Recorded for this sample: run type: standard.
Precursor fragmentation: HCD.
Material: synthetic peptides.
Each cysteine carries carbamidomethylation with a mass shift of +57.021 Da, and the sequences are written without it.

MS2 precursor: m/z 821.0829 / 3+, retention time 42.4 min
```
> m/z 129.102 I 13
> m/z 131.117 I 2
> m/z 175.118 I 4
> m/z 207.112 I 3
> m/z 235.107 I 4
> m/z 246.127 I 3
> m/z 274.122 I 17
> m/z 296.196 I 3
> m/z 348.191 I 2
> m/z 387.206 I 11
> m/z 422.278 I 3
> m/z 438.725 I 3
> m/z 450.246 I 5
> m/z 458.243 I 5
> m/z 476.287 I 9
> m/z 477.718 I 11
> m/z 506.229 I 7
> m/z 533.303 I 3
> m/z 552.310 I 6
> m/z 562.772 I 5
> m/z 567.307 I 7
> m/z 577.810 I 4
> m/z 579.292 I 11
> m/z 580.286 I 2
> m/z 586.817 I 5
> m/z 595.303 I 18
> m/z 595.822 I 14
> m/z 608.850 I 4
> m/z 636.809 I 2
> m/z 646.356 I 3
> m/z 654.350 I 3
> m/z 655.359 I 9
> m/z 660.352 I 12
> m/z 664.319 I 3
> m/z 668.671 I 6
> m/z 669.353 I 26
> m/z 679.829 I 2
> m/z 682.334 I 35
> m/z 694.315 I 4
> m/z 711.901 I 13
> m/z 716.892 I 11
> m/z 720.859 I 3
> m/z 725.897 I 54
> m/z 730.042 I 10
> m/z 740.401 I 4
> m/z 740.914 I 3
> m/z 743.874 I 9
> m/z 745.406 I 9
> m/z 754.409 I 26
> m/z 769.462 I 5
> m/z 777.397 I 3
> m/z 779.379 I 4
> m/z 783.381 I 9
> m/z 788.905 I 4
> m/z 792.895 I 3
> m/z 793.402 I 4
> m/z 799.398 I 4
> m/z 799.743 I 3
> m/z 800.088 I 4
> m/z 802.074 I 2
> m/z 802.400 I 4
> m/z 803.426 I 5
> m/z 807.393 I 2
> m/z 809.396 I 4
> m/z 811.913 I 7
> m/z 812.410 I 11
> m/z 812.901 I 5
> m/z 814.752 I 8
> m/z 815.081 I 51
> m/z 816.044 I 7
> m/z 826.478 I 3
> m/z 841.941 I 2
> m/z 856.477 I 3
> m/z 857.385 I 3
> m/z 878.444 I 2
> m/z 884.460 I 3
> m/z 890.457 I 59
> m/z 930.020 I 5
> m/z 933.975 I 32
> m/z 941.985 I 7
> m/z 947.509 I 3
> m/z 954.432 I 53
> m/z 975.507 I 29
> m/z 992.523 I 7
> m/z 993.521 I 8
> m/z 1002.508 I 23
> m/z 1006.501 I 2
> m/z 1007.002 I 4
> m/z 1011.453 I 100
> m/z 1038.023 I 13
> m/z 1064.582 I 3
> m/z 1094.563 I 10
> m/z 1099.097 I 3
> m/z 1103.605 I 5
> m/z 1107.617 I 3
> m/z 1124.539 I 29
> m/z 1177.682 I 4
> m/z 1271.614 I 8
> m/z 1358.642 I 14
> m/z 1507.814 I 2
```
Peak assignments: 175.12 [y1 +R]; 450.25 [y3 +FQ]; 579.29 [y4 +E]; 694.32 [y5 +D]; 857.39 [y6 +Y]; 954.43 [y7 +P]; 477.72 [y7++]; 1011.45 [y8 +G]; 506.23 [y8++]; 1124.54 [y9 +L]; 562.77 [y9++]; 1271.61 [y10 +F]; 1358.64 [y11 +S]; 679.83 [y11++]; 743.87 [y12++ +K]; 793.40 [y13++ +V]; 890.46 [y15++ +PP]; 933.98 [y16++ +S]; 1002.51 [y17++ +H]; 1038.02 [y18++ +A]; 1094.56 [y19++ +L]; 730.04 [y19+++]; 274.12 [b2 +LC]; 387.21 [b3 +L]; 458.24 [b4 +A]; 595.30 [b5 +H]; 682.33 [b6 +S]; 438.73 [b8++ +PP]; 975.51 [b9 +V]; 1103.61 [b10 +K]; 552.31 [b10++]; 595.82 [b11++ +S]; 669.35 [b12++ +F]; 725.90 [b13++ +L]; 1507.81 [b14 +G]; 754.41 [b14++]; 884.46 [b16++ +PY]; 941.99 [b17++ +D]; 1006.50 [b18++ +E]; 664.32 [b6-H2O]; 586.82 [b11-H2O++]; 660.35 [b12-H2O++]; 716.89 [b13-H2O++]; 745.41 [b14-H2O++]; 246.13 [a2]; 567.31 [a5]; 947.51 [a9]; 815.08 [parent-H2O+++]; 207.11 [internal-SF-CO]; 235.11 [internal-SF]; 348.19 [internal-SFL]; 422.28 [internal-PPVK]; 476.29 [internal-KSFL]; 1007.00 [b18++ isotope]
Best candidate: LCLAHSPPVKSFLGPYDEFQR
Conf.: near certain, 99%
Not ruled out: -
Mods: only the fixed ones | Precursor mass error: +0.4 ppm | Intensity explained: 79% | Bonds covered: 17 of 20 | Measured neutral mass: 2460.227 Da | Residues the ladder does not order: L1-C2, F19-Q20